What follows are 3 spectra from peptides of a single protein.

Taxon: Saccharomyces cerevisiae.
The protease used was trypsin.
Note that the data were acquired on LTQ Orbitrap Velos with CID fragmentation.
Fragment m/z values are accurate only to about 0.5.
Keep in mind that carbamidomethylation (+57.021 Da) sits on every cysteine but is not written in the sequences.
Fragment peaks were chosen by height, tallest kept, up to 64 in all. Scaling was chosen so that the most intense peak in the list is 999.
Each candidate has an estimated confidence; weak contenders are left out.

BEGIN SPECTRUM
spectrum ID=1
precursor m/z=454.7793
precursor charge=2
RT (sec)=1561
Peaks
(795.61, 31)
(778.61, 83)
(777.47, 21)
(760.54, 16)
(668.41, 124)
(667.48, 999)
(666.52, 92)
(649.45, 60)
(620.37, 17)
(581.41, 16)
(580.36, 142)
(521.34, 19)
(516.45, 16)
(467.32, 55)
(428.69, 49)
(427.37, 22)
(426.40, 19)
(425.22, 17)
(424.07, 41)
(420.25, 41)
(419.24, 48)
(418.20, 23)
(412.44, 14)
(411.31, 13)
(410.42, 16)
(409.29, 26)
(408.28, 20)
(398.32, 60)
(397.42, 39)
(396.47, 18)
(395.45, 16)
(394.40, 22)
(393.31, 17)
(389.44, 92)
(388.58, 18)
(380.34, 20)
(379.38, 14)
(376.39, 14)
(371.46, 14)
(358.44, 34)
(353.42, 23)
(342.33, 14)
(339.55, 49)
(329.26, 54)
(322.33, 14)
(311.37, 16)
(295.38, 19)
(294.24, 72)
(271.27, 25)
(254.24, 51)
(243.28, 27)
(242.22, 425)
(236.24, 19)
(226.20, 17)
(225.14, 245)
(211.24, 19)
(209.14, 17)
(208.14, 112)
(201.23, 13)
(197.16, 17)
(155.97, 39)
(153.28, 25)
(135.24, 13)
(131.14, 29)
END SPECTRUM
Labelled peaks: y1 at 153.28 | b2-NH3 at 225.14 | b2 at 242.22 | y2 at 254.24 | b3 at 329.26 | y3 at 353.42 | y7-H2O^2 at 389.44 | y7^2 at 398.32 | y4 at 467.32 | y5 at 580.36 | y5 13C at 581.41 | y6-H2O at 649.45 | y6 at 667.48 | y6 13C at 668.41 | y7-H2O at 777.47 | y7 at 795.61
Top candidate: LQSINVTK(+6) (secure, 99%)

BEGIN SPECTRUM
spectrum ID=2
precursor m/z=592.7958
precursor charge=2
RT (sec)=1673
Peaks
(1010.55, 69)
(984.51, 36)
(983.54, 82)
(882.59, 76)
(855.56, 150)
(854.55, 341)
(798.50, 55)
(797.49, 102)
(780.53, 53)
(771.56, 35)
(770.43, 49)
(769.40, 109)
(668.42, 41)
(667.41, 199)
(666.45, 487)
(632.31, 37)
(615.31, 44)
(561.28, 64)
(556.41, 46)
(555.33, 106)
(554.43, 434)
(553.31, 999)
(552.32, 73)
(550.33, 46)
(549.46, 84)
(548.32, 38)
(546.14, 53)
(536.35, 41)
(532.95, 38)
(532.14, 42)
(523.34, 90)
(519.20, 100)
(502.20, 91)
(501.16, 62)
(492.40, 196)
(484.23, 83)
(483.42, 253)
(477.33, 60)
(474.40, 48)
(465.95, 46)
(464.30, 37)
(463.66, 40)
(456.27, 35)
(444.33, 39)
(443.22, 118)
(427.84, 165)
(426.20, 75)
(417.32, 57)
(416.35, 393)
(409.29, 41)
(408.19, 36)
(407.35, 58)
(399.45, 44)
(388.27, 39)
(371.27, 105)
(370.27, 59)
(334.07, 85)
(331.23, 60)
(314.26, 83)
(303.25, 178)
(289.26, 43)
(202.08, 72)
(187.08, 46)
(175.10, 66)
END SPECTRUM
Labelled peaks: y1 at 175.10 | b2 at 202.08 | y2 at 303.25 | b3-NH3 at 314.26 | b3 at 331.23 | y5^2 at 334.07 | b4-H2O at 370.27 | b4-NH3 at 371.27 | b4 at 388.27 | y3 at 416.35 | y3 13C at 417.32 | y7^2 at 427.84 | y8-H2O^2 at 483.42 | y8^2 at 492.40 | b5-H2O at 501.16 | b5-NH3 at 502.20 | b5 at 519.20 | y4-NH3 at 536.35 | y9^2 at 549.46 | y4 at 553.31 | y4 13C at 554.43 | b6-NH3 at 615.31 | b6 at 632.31 | y5 at 666.45 | y5 13C at 667.41 | b7 at 769.40 | b7 13C at 770.43 | y6-NH3 at 780.53 | y6 at 797.49 | y6 13C at 798.50 | y7 at 854.55 | y7 13C at 855.56 | b8 at 882.59 | y8 at 983.54 | y8 13C at 984.51 | b9 at 1010.55
Top candidate: SNEGMIHLQR (secure, 99%)

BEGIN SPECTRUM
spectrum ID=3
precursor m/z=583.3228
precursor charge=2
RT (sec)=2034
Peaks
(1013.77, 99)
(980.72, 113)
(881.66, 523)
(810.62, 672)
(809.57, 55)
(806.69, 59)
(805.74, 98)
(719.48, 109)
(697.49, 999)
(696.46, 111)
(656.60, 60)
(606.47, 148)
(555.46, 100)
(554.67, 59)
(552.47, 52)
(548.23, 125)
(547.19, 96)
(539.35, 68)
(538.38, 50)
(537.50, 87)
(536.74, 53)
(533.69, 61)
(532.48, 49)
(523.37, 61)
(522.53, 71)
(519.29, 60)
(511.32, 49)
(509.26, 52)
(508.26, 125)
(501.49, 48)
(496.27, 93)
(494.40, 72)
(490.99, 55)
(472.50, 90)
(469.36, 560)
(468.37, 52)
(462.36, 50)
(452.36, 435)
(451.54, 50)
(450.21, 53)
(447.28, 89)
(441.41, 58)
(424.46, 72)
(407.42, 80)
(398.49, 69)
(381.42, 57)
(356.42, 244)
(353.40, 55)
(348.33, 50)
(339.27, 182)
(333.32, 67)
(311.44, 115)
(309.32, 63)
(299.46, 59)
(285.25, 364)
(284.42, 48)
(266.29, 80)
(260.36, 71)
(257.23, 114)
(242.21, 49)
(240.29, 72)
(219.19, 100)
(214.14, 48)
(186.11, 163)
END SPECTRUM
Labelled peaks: b2 at 186.11 | a3 at 257.23 | b3 at 285.25 | y3 at 309.32 | b4-NH3 at 339.27 | b4 at 356.42 | b5-NH3 or y4-NH3 at 452.36 | y4 or b5 at 469.36 | y9^2 at 490.99 | y10^2 at 548.23 | y6 at 697.49 | y7 at 810.62 | y8 at 881.66 | y9 at 980.72 | b10 at 1013.77
Top candidate: ANVALIDCGVK(+6) (secure, 99%)

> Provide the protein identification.
Carbamoyl phosphate synthase arginine-specific small chain (CPA1, P07258).

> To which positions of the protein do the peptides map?
ANVALIDCGVK (184-194), SNEGMIHLQR (332-341), LQSINVTK (396-403).

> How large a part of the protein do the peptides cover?
The coverage comes to 29 of 411 residues, or 7%.